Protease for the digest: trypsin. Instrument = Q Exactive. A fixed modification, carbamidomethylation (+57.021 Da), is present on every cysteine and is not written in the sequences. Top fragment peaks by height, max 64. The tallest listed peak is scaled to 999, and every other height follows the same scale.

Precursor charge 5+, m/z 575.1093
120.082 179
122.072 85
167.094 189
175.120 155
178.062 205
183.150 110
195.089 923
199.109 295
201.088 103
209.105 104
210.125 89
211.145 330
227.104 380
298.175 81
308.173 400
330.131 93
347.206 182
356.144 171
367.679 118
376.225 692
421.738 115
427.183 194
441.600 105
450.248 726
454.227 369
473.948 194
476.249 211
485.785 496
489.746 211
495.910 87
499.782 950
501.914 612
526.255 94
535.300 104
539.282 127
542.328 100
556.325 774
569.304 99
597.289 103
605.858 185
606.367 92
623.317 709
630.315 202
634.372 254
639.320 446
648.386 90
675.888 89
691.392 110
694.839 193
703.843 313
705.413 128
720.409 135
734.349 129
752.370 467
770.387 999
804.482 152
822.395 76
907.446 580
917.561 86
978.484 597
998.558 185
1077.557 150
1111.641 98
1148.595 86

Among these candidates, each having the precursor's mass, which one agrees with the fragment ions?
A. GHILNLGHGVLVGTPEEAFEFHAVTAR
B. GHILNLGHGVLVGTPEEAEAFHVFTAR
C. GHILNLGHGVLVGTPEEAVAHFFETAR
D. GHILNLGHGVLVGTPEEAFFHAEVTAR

Answer: C (GHILNLGHGVLVGTPEEAVAHFFETAR).

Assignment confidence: secure, 99%
Fragment annotation:
mz,ion
120.082,imm(F)
167.094,a2
175.120,y1
195.089,b2
199.109,int(TP)
201.088,int(EA)
209.105,int(AH)
227.104,int(PE)
308.173,b3
330.131,int(EEA)
347.206,y3
356.144,int(PEE)
421.738,b8^2
427.183,int(PEEA)
450.248,b9^2
454.227,y7^2
476.249,y4
489.746,y8^2
499.782,b10^2
501.914,y13^3
526.255,int(PEEAV)
535.300,b5
539.282,y9^2
556.325,b11^2
597.289,int(PEEAVA)
605.858,b12^2
623.317,y5
630.315,y11-H2O^2
634.372,b13^2
639.320,y11^2
648.386,b6
675.888,b14-H2O^2
694.839,y12-H2O^2
703.843,y12^2
705.413,b7
752.370,y13^2
770.387,y6
822.395,y15-H2O^2
907.446,y7
978.484,y8
998.558,b10
1077.557,y9
1111.641,b11
1148.595,y10